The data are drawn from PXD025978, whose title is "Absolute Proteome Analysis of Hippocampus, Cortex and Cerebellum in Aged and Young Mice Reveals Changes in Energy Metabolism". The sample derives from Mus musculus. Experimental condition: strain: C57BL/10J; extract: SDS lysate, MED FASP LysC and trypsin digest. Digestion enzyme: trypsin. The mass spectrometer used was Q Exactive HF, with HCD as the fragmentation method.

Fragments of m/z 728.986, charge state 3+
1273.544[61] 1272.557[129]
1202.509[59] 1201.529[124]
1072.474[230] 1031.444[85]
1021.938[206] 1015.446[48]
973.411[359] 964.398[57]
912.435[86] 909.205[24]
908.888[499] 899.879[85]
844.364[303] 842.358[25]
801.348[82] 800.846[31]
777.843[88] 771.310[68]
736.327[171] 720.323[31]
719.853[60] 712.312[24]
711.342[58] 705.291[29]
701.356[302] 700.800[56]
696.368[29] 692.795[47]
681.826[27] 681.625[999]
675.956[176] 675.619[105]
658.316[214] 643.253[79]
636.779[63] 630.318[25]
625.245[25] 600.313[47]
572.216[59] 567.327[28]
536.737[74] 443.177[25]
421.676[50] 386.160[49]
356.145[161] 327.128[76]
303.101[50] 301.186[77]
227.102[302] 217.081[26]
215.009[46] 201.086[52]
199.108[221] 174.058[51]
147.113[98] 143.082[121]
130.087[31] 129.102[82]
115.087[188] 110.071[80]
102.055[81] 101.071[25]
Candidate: AAPEESEAQAEGCSEERTYK [near certain, 99%]
Modified residues: none; Formula: C88H137N25O38S; Explained intensity: 71%; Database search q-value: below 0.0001; Protein: H/ACA ribonucleoprotein complex subunit 2 (Nhp2, Q9CRB2); Residues: 6-25; Protein's organism: Mus musculus; Stretches of unproven order: S14-E15, R17-Y19
Annotation: 147.113 y1; 567.327 y4; 696.368 y5; 912.435 y7; 1015.446 y8; 1072.474 y9; 536.737 y9 2+; 1201.529 y10; 1272.557 y11; 636.779 y11 2+; 700.800 y12 2+; 736.327 y13 2+; 800.846 y14 2+; 844.364 y15 2+; 908.888 y16 2+; 973.411 y17 2+; 1021.938 y18 2+; 681.625 y18 3+; 143.082 b2; 129.102 y1-H2O; 130.087 y1-NH3; 899.879 y16-H2O 2+; 964.398 y17-H2O 2+; 115.087 a2; 199.108 PE-CO internal; 201.086 EA internal; 217.081 ES internal; 227.102 PE internal; 356.145 PEE internal; 443.177 PEES internal; 572.216 PEESE internal; 643.253 PEESEA internal; 101.071 immonium Q; 102.055 immonium E